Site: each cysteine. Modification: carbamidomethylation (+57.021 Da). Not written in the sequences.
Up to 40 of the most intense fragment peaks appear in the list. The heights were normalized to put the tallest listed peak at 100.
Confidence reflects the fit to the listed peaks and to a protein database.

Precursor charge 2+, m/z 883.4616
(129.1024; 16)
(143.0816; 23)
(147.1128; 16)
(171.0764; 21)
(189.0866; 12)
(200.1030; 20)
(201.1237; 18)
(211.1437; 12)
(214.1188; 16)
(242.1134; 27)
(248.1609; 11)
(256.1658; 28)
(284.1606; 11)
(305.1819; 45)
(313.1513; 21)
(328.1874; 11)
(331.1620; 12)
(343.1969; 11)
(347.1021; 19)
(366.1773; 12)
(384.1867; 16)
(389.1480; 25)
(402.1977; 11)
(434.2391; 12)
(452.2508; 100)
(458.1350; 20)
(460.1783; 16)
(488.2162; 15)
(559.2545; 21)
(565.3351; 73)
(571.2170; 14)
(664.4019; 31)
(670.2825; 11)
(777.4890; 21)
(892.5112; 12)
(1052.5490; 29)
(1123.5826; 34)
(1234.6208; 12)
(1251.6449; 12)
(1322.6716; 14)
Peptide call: AAISTAQACDLVIFGTK
Confidence: almost certain
Could also be: none in contention
Monoisotopic mass: 1764.9080 Da | Precursor mass error: +0.4 ppm | Share of listed intensity explained: 75% | Bonds covered: 15 of 16 | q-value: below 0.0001 | Source protein: Glucose-6-phosphate 1-dehydrogenase (zwf, B4EVU4) | Position in protein: 2-18 | Measured neutral mass: 1764.909 Da | Order not shown by the fragments: none
Identified fragments: y4 (452.2508), y5 (565.3351), y3 (305.1819), y10 (1123.5826), y6 (664.4019), y9 (1052.5490), b3 (256.1658), CDL internal (389.1480), b2 (143.0816), ST-H2O internal (171.0764), y7 (777.4890), AQ internal (200.1030), ACD internal (347.1021), IS internal (201.1237), y1-H2O (129.1024), y1 (147.1128), CDLV internal (488.2162), y12 (1322.6716), ST internal (189.0866), y8 (892.5112), y11-NH3 (1234.6208), y11 (1251.6449), y4-H2O (434.2391), y2 (248.1609), b4 (343.1969), DLV internal (328.1874)

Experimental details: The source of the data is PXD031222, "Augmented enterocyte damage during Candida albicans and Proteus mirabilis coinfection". The study covers Candida albicans and Proteus mirabilis HI4320. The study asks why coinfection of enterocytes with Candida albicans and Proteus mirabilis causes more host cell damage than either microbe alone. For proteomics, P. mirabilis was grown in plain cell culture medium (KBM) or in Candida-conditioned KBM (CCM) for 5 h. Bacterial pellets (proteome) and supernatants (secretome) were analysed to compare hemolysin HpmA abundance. Sample conditions: strain: HI4320; medium: KBM cell culture medium; treatment: none (unconditioned medium); time: 5 h. The peptides come from proteins digested with trypsin. For these measurements the instrument was Q Exactive HF.